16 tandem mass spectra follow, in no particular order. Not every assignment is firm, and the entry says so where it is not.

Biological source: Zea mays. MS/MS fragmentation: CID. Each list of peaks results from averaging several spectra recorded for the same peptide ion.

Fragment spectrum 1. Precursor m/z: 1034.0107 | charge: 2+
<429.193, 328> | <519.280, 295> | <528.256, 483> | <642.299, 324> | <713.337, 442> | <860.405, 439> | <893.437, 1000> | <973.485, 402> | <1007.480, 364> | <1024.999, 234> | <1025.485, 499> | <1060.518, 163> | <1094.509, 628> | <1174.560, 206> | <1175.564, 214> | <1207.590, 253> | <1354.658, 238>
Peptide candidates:
1. TPTEVNAFLSNPGGYATTAR | fairly high
Modified residues: none; Chemical formula: C90H139N25O31
Annotation:
| m/z | ion |
|---|---|
| 519.280 | y5 |
| 893.437 | y9 |
| 1007.480 | y10 |
| 1094.509 | y11 |
| 1207.590 | y12 |
| 1354.658 | y13 |
| 429.193 | b4 |
| 528.256 | b5 |
| 642.299 | b6 |
| 713.337 | b7 |
| 860.405 | b8 |
| 973.485 | b9 |
| 1060.518 | b10 |
| 1174.560 | b11 |
| 1024.999 | p-H2O²⁺ |
| 1025.485 | p-NH3²⁺ |
| 1175.564 | b11 M+1 |

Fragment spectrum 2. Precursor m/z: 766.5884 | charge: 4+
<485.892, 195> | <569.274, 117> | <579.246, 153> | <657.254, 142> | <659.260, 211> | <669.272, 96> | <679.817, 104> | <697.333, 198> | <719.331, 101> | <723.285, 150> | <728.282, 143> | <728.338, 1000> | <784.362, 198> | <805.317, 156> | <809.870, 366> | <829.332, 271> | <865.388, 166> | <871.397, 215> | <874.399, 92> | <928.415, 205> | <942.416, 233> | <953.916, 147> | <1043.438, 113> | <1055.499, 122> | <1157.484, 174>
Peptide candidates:
1. RPWEQSSGN(deam)NC(cam)QYPATMLLTADHDDR | medium
2. RPWEQSSGNN(deam)C(cam)QYPATMLLTADHDDR | very low
Same sequence; the site is what is uncertain.
Annotation for the first candidate:
| m/z | ion |
|---|---|
| 657.254 | y5 |
| 728.282 | y6 |
| 829.332 | y7 |
| 942.416 | y8 |
| 1055.499 | y9 |
| 679.817 | y12²⁺ |
| 728.338 | y13²⁺ |
| 485.892 | y13³⁺ |
| 809.870 | y14²⁺ |
| 953.916 | y16²⁺ |
| 569.274 | b4 |
| 697.333 | b5 |
| 784.362 | b6 |
| 871.397 | b7 |
| 928.415 | b8 |
| 1043.438 | b9 |
| 1157.484 | b10 |
| 579.246 | b10²⁺ |
| 659.260 | b11²⁺ |
| 723.285 | b12²⁺ |
| 719.331 | y13-H2O²⁺ |
| 865.388 | y15-NH3²⁺ |

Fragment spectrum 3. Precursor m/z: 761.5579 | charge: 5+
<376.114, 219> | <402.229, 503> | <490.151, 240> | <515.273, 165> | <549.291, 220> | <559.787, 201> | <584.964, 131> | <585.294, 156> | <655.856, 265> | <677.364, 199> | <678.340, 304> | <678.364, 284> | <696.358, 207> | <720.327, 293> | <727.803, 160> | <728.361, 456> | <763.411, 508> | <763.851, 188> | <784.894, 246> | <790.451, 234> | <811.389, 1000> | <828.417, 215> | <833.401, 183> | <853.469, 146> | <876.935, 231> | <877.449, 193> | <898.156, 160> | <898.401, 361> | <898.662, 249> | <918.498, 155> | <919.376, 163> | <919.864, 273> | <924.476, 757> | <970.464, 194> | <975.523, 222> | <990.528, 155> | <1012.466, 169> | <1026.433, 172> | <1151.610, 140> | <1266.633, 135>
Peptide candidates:
1. TLYFEDPDHQGHQVGPDDPSITDAVVHIDEMLGR | low
Annotation:
| m/z | ion |
|---|---|
| 720.327 | y6 |
| 833.401 | y7 |
| 970.464 | y8 |
| 728.361 | y13²⁺ |
| 784.894 | y14²⁺ |
| 828.417 | y15²⁺ |
| 876.935 | y16²⁺ |
| 584.964 | y16³⁺ |
| 1012.466 | y28³⁺ |
| 1026.433 | b18²⁺ |
| 376.114 | DEM internal |
| 585.294 | y16³⁺ M+1 |
| 877.449 | y16²⁺ M+1 |

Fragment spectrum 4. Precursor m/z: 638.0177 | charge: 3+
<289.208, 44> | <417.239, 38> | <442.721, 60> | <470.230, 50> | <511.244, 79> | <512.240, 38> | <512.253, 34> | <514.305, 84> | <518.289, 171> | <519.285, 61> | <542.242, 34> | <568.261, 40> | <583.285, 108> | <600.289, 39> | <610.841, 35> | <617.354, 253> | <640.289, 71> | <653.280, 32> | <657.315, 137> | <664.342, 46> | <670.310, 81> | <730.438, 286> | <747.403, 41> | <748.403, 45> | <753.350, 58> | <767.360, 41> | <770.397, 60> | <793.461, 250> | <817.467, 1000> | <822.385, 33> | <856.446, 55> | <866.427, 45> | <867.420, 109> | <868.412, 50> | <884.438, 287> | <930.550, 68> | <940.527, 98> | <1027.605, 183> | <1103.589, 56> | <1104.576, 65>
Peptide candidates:
1. TLAENAGLN(deam)PISIVTELR | high
Modified residues: deamidation on N9; Chemical formula: C83H142N22O29
Annotation:
| m/z | ion |
|---|---|
| 417.239 | y3 |
| 518.289 | y4 |
| 617.354 | y5 |
| 730.438 | y6 |
| 817.467 | y7 |
| 930.550 | y8 |
| 1027.605 | y9 |
| 514.305 | y9²⁺ |
| 600.289 | b6 |
| 657.315 | b7 |
| 770.397 | b8 |
| 511.244 | b5-H2O |
| 640.289 | b7-NH3 |
| 867.420 | b9-H2O |
| 512.240 | b5-H2O M+1 |
| 512.253 | b5-H2O M+1 |
| 519.285 | y4 M+1 |
| 868.412 | b9-H2O M+1 |

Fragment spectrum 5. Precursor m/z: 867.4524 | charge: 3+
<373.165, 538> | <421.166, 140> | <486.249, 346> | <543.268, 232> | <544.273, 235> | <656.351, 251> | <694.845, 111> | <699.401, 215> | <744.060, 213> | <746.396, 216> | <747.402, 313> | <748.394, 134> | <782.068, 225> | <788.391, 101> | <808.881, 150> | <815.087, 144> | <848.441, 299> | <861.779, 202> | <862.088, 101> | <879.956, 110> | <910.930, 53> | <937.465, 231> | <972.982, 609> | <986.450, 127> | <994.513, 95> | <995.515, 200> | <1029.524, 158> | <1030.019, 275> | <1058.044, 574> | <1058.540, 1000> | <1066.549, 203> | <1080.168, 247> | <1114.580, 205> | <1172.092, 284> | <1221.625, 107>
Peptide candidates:
1. SAVDLGIADAIHSHGGN(deam)ATLPQIVSR | fairly high
Modified residues: deamidation on N17; Chemical formula: C111H182N34O38
Annotation:
| m/z | ion |
|---|---|
| 699.401 | y6 |
| 879.956 | y17²⁺ |
| 937.465 | y18²⁺ |
| 972.982 | y19²⁺ |
| 1029.524 | y20²⁺ |
| 1058.044 | y21²⁺ |
| 1114.580 | y22²⁺ |
| 1172.092 | y23²⁺ |
| 1221.625 | y24²⁺ |
| 373.165 | b4 |
| 486.249 | b5 |
| 543.268 | b6 |
| 656.351 | b7 |
| 808.881 | b17²⁺ |
| 1030.019 | y20²⁺ M+1 |
| 1058.540 | y21²⁺ M+1 |

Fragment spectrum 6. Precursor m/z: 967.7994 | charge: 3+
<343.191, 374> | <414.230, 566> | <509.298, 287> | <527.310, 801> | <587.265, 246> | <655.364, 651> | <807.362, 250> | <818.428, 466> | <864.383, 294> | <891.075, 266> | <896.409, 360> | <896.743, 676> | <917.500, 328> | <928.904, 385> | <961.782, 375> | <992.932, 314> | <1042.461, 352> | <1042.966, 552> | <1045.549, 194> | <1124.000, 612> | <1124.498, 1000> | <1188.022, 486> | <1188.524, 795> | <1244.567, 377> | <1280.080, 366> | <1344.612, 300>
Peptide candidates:
1. TLQALQYVQENPDEVC(cam)PAGW(ox)KPGER | fairly high
Modified residues: carbamidomethylation on C16 and oxidation on W20; Chemical formula: C126H193N35O42S
Annotation:
| m/z | ion |
|---|---|
| 587.265 | y10²⁺ |
| 807.362 | y14²⁺ |
| 864.383 | y15²⁺ |
| 928.904 | y16²⁺ |
| 992.932 | y17²⁺ |
| 1042.461 | y18²⁺ |
| 1124.000 | y19²⁺ |
| 1188.022 | y20²⁺ |
| 1244.567 | y21²⁺ |
| 1280.080 | y22²⁺ |
| 896.409 | y23³⁺ |
| 343.191 | b3 |
| 414.230 | b4 |
| 527.310 | b5 |
| 655.364 | b6 |
| 818.428 | b7 |
| 917.500 | b8 |
| 1045.549 | b9 |
| 509.298 | b5-H2O |
| 961.782 | p-H2O³⁺ |
| 896.743 | y23³⁺ M+1 |
| 1042.966 | y18²⁺ M+1 |
| 1124.498 | y19²⁺ M+1 |
| 1188.524 | y20²⁺ M+1 |

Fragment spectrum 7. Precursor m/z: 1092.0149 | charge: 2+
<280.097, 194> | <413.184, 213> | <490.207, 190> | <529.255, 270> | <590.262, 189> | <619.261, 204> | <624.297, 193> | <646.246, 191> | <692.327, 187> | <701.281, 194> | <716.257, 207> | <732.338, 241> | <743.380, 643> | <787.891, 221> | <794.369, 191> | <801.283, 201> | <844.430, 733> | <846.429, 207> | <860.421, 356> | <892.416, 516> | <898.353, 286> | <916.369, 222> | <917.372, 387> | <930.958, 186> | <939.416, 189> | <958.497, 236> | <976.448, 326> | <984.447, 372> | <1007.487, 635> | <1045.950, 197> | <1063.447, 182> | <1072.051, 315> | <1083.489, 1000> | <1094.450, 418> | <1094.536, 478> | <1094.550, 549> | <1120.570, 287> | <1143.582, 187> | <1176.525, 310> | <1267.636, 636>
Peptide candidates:
1. SGAWDENGVFIYTTLNHMK | fairly high
Modified residues: none; Chemical formula: C98H143N25O30S
Annotation:
| m/z | ion |
|---|---|
| 529.255 | y4 |
| 743.380 | y6 |
| 844.430 | y7 |
| 1007.487 | y8 |
| 1120.570 | y9 |
| 1267.636 | y10 |
| 984.447 | y16²⁺ |
| 646.246 | b6 |
| 916.369 | b9 |
| 1063.447 | b10 |
| 1176.525 | b11 |
| 898.353 | b9-H2O |
| 1083.489 | p-NH3²⁺ |

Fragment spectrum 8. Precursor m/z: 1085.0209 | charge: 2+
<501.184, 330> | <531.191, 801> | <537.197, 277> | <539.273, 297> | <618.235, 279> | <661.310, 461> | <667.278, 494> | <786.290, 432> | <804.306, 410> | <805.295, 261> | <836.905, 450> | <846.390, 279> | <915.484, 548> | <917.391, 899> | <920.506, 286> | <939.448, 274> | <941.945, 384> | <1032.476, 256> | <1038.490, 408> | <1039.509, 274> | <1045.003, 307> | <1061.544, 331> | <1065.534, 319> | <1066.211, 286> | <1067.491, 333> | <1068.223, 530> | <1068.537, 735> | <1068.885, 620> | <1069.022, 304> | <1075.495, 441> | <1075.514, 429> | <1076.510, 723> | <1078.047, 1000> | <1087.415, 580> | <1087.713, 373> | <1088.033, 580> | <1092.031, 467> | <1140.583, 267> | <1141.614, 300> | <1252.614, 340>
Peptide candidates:
1. TN(deam)NAESWLLTTYLDEELR | low
2. TNN(deam)AESWLLTTYLDEELR | low
Same sequence; the site is what is uncertain.
Annotation for the first candidate:
| m/z | ion |
|---|---|
| 661.310 | y5 |
| 1038.490 | y8 |
| 1252.614 | y10 |
| 531.191 | b5 |
| 618.235 | b6 |
| 804.306 | b7 |
| 917.391 | b8 |
| 786.290 | b7-H2O |
| 1076.510 | p-NH3²⁺ |
| 1039.509 | y8 M+1 |

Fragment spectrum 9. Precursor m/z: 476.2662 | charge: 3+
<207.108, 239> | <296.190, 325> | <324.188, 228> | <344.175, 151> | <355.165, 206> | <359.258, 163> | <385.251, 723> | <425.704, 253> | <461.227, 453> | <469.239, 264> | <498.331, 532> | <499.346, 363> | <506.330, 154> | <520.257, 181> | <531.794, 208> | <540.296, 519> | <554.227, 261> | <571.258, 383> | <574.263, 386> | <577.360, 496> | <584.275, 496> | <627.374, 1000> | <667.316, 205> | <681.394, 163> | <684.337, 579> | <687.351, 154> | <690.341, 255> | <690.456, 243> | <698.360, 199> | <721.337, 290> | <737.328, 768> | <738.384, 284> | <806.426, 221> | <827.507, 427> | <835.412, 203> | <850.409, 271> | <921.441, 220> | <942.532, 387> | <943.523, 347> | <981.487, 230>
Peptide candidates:
1. SFIHN(deam)HLAFLVK | high
Modified residues: deamidation on N5; Chemical formula: C69H103N17O16
Annotation:
| m/z | ion |
|---|---|
| 359.258 | y3 |
| 506.330 | y4 |
| 577.360 | y5 |
| 690.456 | y6 |
| 827.507 | y7 |
| 942.532 | y8 |
| 540.296 | y9²⁺ |
| 737.328 | b6 |
| 850.409 | b7 |
| 425.704 | b7²⁺ |
| 921.441 | b8 |
| 461.227 | b8²⁺ |
| 531.794 | y9-NH3²⁺ |
| 207.108 | a2 |
| 943.523 | y8 M+1 |

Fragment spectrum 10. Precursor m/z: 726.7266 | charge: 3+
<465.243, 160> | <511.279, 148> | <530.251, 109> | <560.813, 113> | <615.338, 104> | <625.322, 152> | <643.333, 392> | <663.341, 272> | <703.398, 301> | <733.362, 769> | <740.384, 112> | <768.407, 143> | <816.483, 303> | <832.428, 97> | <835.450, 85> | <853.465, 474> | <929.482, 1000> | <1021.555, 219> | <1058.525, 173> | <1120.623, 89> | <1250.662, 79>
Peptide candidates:
1. SLGSQGIPLPAVEPVPESSVSK | fairly high
Modified residues: none; Chemical formula: C96H160N24O33
Annotation:
| m/z | ion |
|---|---|
| 733.362 | y7 |
| 832.428 | y8 |
| 929.482 | y9 |
| 465.243 | y9²⁺ |
| 1058.525 | y10 |
| 663.341 | y13²⁺ |
| 768.407 | y15²⁺ |
| 530.251 | b6 |
| 643.333 | b7 |
| 740.384 | b8 |
| 853.465 | b9 |
| 1021.555 | b11 |
| 1120.623 | b12 |
| 625.322 | b7-H2O |
| 835.450 | b9-H2O |
| 615.338 | a7 |

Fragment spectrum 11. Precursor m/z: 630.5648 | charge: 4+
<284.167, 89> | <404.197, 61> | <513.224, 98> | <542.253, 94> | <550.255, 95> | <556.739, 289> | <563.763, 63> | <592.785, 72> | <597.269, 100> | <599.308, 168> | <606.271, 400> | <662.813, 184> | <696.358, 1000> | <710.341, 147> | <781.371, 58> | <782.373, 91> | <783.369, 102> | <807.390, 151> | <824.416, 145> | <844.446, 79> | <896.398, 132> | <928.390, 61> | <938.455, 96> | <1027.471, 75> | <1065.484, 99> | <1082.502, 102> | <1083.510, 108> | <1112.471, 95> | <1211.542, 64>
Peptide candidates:
1. SPDGGKPEQTDVLIGSNQPDTVHK | fairly high
Modified residues: none; Chemical formula: C106H171N31O40
Annotation:
| m/z | ion |
|---|---|
| 284.167 | y2 |
| 599.308 | y5 |
| 696.358 | y6 |
| 824.416 | y7 |
| 938.455 | y8 |
| 1082.502 | y10 |
| 542.253 | b6 |
| 896.398 | b9 |
| 1112.471 | b11 |
| 556.739 | b11²⁺ |
| 1211.542 | b12 |
| 606.271 | b12²⁺ |
| 662.813 | b13²⁺ |
| 807.390 | y7-NH3 |
| 404.197 | y7-NH3²⁺ |
| 1065.484 | y10-NH3 |
| 597.269 | b12-H2O²⁺ |
| 782.373 | b16-H2O²⁺ |
| 550.255 | PDTVH internal |
| 1083.510 | y10 M+1 |

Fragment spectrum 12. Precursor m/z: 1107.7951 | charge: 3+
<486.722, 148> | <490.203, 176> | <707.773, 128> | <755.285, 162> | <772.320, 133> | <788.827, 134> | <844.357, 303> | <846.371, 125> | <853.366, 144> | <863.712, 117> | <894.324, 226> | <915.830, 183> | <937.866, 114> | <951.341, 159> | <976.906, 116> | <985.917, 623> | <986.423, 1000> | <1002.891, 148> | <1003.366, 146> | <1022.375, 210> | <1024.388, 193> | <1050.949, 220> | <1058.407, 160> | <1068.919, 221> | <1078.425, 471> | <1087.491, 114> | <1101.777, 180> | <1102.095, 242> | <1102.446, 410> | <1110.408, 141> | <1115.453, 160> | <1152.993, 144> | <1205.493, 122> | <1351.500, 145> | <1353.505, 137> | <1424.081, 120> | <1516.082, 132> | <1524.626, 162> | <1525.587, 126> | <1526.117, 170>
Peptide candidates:
1. SN(deam)GESTTSEGAAEEPPAEQMETDKPEGATDPSA | fairly high
Modified residues: deamidation on N2; Chemical formula: C132H205N35O63S
Annotation:
| m/z | ion |
|---|---|
| 490.203 | y5 |
| 844.357 | y9 |
| 486.722 | y10²⁺ |
| 1087.491 | y11 |
| 788.827 | y15²⁺ |
| 853.366 | y16²⁺ |
| 985.917 | y19²⁺ |
| 894.324 | b9 |
| 951.341 | b10 |
| 1022.375 | b11 |
| 1351.500 | b14 |
| 1524.626 | b30²⁺ |
| 976.906 | y19-H2O²⁺ |
| 1205.493 | y24-H2O²⁺ |
| 1516.082 | b30-NH3²⁺ |
| 1101.777 | p-H2O³⁺ |
| 1102.095 | p-NH3³⁺ |
| 986.423 | y19²⁺ M+1 |
| 1102.446 | p-NH3³⁺ M+1 |

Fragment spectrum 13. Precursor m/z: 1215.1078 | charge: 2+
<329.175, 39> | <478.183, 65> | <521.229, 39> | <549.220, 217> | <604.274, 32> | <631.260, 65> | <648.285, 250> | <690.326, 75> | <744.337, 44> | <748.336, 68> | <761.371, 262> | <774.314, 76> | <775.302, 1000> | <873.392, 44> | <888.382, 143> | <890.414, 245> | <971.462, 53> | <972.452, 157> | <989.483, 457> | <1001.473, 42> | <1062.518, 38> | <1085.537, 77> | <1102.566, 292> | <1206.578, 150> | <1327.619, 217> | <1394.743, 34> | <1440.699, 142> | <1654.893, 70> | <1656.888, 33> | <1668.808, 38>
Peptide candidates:
1. QYADAVIEVLPTQLIPDDDEGK | fairly high
Modified residues: none; Chemical formula: C107H169N25O39
Annotation:
| m/z | ion |
|---|---|
| 775.302 | y7 |
| 888.382 | y8 |
| 1001.473 | y9 |
| 1327.619 | y12 |
| 1440.699 | y13 |
| 1668.808 | y15 |
| 478.183 | b4 |
| 549.220 | b5 |
| 648.285 | b6 |
| 761.371 | b7 |
| 890.414 | b8 |
| 989.483 | b9 |
| 1102.566 | b10 |
| 1654.893 | b15 |
| 631.260 | b6-NH3 |
| 744.337 | b7-NH3 |
| 873.392 | b8-NH3 |
| 971.462 | b9-H2O |
| 972.452 | b9-NH3 |
| 1085.537 | b10-NH3 |
| 521.229 | a5 |
| 1206.578 | p-NH3²⁺ |

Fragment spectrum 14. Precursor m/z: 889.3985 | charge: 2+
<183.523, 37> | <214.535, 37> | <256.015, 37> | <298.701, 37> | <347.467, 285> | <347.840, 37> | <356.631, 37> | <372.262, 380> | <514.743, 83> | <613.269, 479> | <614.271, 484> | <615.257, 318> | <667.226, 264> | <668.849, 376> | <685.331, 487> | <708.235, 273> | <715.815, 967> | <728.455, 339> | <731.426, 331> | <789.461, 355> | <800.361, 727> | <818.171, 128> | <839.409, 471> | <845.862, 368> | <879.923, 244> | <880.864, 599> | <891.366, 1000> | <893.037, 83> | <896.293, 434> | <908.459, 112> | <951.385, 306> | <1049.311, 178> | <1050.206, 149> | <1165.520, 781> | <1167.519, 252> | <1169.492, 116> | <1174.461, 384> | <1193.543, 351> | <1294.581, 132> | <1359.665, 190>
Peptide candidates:
1. SPYHQPHMDIMHER | fairly high
Modified residues: none; Chemical formula: C76H112N24O22S2
Annotation:
| m/z | ion |
|---|---|
| 685.331 | y5 |
| 800.361 | y6 |
| 1165.520 | y9 |
| 715.815 | y11²⁺ |
| 845.862 | y13²⁺ |
| 613.269 | b5 |
| 880.864 | p-NH3²⁺ |

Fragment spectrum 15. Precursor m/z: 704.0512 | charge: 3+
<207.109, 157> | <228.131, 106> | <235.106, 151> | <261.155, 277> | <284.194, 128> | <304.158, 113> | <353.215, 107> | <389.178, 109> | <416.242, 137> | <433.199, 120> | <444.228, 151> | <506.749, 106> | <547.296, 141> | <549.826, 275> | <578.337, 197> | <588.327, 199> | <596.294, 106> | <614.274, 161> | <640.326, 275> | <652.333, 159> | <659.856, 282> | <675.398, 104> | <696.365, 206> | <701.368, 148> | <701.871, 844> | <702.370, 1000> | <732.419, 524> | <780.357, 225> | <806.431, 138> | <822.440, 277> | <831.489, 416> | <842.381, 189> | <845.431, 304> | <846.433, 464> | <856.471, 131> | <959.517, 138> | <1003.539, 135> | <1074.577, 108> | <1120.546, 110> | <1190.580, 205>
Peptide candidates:
1. SSNPEVEVIGPAVVGTTNVLK | fairly high
Modified residues: none; Chemical formula: C92H156N24O32
Annotation:
| m/z | ion |
|---|---|
| 675.398 | y6 |
| 732.419 | y7 |
| 831.489 | y8 |
| 416.242 | y8²⁺ |
| 549.826 | y11²⁺ |
| 578.337 | y12²⁺ |
| 614.274 | b6 |
| 842.381 | b8 |
| 1003.539 | y20-NH3²⁺ |

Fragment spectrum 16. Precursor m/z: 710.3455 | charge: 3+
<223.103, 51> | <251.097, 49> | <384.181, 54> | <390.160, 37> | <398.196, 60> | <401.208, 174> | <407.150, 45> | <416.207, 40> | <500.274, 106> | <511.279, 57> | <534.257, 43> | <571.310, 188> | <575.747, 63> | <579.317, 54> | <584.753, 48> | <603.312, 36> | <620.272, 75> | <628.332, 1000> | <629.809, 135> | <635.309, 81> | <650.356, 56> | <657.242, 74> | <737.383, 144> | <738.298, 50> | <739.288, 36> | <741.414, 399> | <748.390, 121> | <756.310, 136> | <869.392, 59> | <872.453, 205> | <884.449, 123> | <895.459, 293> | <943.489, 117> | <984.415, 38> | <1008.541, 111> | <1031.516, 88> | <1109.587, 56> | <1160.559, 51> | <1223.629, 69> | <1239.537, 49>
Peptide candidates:
1. SYYDQVLDTTAMLGAVPER | high
Modified residues: none; Chemical formula: C93H145N23O32S
Annotation:
| m/z | ion |
|---|---|
| 401.208 | y3 |
| 500.274 | y4 |
| 571.310 | y5 |
| 628.332 | y6 |
| 741.414 | y7 |
| 872.453 | y8 |
| 943.489 | y9 |
| 251.097 | b2 |
| 657.242 | b5 |
| 756.310 | b6 |
| 869.392 | b7 |
| 984.415 | b8 |
| 384.181 | y3-NH3 |
| 738.298 | b6-H2O |
| 739.288 | b6-NH3 |
| 1239.537 | b11-H2O |
| 223.103 | a2 |
| 407.150 | YDQ internal |